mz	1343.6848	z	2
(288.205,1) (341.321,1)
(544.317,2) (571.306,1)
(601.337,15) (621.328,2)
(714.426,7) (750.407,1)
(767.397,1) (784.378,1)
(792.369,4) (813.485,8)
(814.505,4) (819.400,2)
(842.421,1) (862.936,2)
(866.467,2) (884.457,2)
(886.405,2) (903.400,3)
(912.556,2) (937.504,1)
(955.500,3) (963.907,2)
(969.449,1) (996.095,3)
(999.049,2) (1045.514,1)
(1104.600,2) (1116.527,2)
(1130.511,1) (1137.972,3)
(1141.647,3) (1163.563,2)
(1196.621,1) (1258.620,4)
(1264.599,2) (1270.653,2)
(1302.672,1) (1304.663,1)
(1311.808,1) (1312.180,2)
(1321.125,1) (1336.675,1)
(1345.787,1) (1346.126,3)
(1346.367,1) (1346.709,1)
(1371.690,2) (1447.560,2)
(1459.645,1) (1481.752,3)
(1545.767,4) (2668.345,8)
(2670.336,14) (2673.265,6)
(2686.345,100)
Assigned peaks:
288.21 → y2
544.32 → y4
601.34 → y5
714.43 → y6
813.49 → y7
866.47 → b8-18
884.46 → b8
912.56 → y8
937.50 → b9-18
955.50 → b9
1258.62 → y21^2
1302.67 → y11
1481.75 → y13-64
1545.77 → y13
2686.35 → precursor
Best match: VALTQELEAWQDDM[+15.9949]QVVIGQQLR
Certainty: 0.99
Next best: none found
PTMs: oxidation on M14; Formula: C116H188N32O39S; Precursor error: +4.4 ppm; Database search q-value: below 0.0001; Source protein: BICD family-like cargo adapter 2 (BICDL2, A1A5D9); Protein positions: 443-465; Stretches of unproven order: V1-A2, L3-E8, Q11-D12, D13-Q15, L22-R23

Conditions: The sample comes from Homo sapiens. The sample: material: esophageal biopsy. The digestion used trypsin. Run on timsTOF Pro 2.